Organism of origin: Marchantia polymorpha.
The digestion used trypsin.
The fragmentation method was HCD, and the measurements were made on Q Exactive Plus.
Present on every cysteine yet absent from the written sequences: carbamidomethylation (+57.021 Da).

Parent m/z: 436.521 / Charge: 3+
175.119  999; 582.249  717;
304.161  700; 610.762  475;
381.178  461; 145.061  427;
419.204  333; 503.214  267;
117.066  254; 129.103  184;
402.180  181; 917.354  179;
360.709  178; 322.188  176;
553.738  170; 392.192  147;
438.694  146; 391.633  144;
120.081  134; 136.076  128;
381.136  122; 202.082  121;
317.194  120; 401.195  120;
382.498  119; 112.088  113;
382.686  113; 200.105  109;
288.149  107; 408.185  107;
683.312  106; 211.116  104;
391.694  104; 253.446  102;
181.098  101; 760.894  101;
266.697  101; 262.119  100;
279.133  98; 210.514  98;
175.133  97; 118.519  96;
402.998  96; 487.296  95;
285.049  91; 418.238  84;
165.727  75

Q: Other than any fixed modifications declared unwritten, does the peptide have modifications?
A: No modifications to list.

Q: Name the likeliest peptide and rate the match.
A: SGGTEDGERDER - high, 99%

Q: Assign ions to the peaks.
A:
y1 175.12
y10++ 582.25
y2 304.16
y11++ 610.76
y6++ 381.18
b2 145.06
y8++ 503.21
a2 117.07
y9++ 553.74
y7++ 438.69
b3 202.08
imm. R-NH3 112.09
y4++ 288.15

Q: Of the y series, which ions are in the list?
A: y1, y2, y4, y6, y7, y8, y9, y10 and y11.

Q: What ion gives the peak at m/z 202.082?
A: m/z 202.082, ion b3, the first 3 residues (SGG), charge 1+.

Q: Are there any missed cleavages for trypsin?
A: No cut occurred after R9, so the count is 1.

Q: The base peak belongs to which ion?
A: At m/z 175.119: y1, corresponding to the last residue (R), charge 1+.